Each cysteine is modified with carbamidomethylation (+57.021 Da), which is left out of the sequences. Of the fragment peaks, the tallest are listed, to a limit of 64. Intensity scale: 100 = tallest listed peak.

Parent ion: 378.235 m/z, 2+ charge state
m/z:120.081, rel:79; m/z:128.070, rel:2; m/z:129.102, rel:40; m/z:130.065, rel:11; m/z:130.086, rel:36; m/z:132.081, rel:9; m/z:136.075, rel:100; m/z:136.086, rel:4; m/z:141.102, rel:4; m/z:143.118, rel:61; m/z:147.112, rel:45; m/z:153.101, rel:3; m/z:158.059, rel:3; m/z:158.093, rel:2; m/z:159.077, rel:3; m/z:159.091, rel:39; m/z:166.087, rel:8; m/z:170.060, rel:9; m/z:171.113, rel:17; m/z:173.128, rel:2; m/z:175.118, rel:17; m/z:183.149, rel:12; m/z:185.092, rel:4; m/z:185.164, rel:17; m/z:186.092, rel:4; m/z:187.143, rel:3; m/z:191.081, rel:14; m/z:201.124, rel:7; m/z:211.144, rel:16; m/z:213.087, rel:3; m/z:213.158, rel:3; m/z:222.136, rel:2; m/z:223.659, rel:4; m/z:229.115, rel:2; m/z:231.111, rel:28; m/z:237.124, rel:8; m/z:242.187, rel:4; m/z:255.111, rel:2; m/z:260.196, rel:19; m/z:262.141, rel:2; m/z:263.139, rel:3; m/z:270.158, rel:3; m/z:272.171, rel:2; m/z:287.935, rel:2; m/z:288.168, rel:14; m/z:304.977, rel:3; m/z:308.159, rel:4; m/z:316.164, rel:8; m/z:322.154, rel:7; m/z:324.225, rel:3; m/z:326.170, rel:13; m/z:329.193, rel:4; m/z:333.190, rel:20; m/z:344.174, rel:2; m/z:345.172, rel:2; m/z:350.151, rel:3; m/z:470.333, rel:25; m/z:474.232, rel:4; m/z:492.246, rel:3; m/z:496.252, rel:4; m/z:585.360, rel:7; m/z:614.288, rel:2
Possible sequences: {"GLDPLLK": "fair, 80%", "anything else": "speculative, 20%"}
Neutral mass: 754.455 Da
Interpreted peaks: 129.102 = y(1)-H2O, 130.086 = y(1)-NH3, 143.118 = a(2), 147.112 = y(1), 153.101 = b(2)-H2O, 171.113 = b(2), 242.187 = y(2)-H2O, 260.196 = y(2), 324.225 = int. PLL, 326.170 = int. LDP, 470.333 = y(4), 585.360 = y(5)

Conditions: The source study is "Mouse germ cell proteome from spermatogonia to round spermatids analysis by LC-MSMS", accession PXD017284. The origin of the sample is Mus musculus. Sample conditions: material: male germ cells; fraction: fraction 2. Digestion: trypsin. Spectra were recorded on Q Exactive HF using HCD fragmentation.